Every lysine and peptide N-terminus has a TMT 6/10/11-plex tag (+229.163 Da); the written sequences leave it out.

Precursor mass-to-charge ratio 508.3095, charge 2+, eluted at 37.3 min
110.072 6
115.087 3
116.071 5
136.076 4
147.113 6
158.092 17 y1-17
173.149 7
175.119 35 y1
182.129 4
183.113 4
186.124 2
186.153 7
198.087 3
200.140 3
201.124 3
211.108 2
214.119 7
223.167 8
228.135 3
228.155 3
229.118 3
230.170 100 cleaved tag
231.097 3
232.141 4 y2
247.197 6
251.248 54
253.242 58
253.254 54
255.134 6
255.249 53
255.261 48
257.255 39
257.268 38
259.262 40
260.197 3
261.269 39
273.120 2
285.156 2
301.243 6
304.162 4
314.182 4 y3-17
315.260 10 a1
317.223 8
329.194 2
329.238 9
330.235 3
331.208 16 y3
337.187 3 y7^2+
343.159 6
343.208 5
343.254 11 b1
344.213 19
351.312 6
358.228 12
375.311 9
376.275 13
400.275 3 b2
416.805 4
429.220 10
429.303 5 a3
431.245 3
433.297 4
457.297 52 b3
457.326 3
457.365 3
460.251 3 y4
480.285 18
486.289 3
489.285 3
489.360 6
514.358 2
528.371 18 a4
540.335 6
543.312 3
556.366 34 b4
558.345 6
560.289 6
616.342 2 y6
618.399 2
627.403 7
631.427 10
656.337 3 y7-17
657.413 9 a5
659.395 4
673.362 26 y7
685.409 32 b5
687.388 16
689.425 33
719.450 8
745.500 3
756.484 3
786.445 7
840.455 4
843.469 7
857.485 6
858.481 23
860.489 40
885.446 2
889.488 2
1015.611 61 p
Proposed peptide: IGGVEVGR
Probability correct: 0.99
Runners-up: -
Modifications: only the fixed ones | Molecular formula: C41[13C]4H79N12[15N]O13 | Calculated monoisotopic mass: 1014.6025 Da | Explained intensity: 34% | Organism: Pisum sativum | Measured neutral mass: 1014.604 Da

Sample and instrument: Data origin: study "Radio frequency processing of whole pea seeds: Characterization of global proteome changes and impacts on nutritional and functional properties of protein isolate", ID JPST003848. This sample is of Lathyrus oleraceus subsp. oleraceus origin. Protease for the digest: trypsin. For these measurements the instrument was Q Exactive.